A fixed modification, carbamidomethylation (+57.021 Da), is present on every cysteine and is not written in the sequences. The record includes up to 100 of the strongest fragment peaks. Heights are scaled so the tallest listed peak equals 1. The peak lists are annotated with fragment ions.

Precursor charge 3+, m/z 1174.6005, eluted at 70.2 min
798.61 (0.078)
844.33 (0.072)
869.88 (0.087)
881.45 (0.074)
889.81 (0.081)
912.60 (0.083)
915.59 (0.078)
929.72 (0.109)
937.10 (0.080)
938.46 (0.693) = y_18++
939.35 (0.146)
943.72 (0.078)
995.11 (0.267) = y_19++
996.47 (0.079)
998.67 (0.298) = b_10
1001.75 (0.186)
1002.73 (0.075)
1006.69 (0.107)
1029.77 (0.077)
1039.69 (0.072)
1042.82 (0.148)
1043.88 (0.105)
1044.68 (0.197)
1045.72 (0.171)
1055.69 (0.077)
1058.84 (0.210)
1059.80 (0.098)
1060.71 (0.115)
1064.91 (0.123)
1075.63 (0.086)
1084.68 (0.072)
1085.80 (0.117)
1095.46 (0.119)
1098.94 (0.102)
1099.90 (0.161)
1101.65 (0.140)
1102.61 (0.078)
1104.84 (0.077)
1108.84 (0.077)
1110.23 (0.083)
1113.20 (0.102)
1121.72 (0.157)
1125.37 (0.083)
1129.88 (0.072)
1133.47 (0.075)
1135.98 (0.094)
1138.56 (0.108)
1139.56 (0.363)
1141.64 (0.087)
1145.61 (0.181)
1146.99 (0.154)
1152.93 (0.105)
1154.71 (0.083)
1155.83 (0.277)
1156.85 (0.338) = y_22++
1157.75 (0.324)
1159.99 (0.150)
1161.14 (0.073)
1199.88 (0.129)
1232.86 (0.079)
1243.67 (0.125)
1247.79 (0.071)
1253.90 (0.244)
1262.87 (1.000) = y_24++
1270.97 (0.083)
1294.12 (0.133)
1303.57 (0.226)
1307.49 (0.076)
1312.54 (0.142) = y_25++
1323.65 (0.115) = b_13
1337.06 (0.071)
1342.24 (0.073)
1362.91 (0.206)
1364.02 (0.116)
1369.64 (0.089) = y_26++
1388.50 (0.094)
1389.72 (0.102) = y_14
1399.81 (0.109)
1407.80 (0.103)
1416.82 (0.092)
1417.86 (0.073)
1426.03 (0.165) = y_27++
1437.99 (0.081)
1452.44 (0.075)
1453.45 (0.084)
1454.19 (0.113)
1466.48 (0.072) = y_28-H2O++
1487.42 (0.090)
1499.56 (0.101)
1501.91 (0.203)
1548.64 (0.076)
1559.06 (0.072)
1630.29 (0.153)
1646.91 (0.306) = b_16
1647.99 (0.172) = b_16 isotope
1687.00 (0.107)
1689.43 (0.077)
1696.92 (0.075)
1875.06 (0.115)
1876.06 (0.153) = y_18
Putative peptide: ITVSN(deam)GVLNVPNNPIIPFIEGDGTGPDIWN(deam)AASK 20%; else ITVSNGVLN(deam)VPNNPIIPFIEGDGTGPDIWN(deam)AASK 15%; else ITVSNGVLNVPNN(deam)PIIPFIEGDGTGPDIWN(deam)AASK 5%; else ITVSNGVLNVPN(deam)NPIIPFIEGDGTGPDIWN(deam)AASK 5%
Localization is not certain.
Precursor neutral mass: 3520.780 Da

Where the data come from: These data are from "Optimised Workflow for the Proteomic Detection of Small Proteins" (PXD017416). Biological source: Bacillus subtilis subsp. subtilis str. 168. Sample details: strain: 168 trp+; material: cells (intracellular proteins); extract: Lys-C digest; method: LTQ Orbitrap Elite, CID. These are CID spectra. Fragment m/z values are accurate only to about 0.5.